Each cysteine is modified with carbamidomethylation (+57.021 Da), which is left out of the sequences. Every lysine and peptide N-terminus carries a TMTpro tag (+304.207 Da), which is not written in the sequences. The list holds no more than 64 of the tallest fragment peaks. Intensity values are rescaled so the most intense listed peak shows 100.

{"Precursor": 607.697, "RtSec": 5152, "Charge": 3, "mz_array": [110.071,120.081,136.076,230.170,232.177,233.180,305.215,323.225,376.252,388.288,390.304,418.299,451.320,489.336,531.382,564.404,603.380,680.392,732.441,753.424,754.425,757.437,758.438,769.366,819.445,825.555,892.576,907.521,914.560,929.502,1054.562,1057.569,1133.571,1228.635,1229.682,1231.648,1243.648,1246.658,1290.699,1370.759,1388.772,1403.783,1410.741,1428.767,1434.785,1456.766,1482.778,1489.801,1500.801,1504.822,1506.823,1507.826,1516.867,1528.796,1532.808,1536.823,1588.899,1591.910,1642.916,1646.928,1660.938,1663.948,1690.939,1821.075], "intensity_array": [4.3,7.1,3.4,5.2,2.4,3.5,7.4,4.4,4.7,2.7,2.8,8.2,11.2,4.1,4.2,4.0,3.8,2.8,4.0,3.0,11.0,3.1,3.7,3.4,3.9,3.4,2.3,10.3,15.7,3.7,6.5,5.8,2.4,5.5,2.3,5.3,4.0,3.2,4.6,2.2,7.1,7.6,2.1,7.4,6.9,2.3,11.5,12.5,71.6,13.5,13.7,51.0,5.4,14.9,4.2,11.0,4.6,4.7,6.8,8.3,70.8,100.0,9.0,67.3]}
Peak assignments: 451.320 y1; 564.404 y2; 892.576 y5; 1290.699 y8; 1403.783 y9; 418.299 b1; 531.382 b2; 929.502 b5; 1370.759 b9; 390.304 a1; 1821.075 precursor; 120.081 immonium F; 305.215 cleaved tag
Suggested sequence: LLFNDVQTLK, carrying a sodium ion in place of a proton (+21.982 Da) at an undetermined site - 30%
Observed mass: 1820.069 Da

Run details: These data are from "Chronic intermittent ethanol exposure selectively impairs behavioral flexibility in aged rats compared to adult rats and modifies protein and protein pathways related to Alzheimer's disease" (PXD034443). Source organism: Rattus norvegicus. Conditions of this sample: material: hippocampus; time: aged (70 weeks old at start); tmt mix: ethanol gavage and water gavage rats; fraction: 5. Enzyme used for proteolysis: trypsin. Which instrument? Q Exactive HF.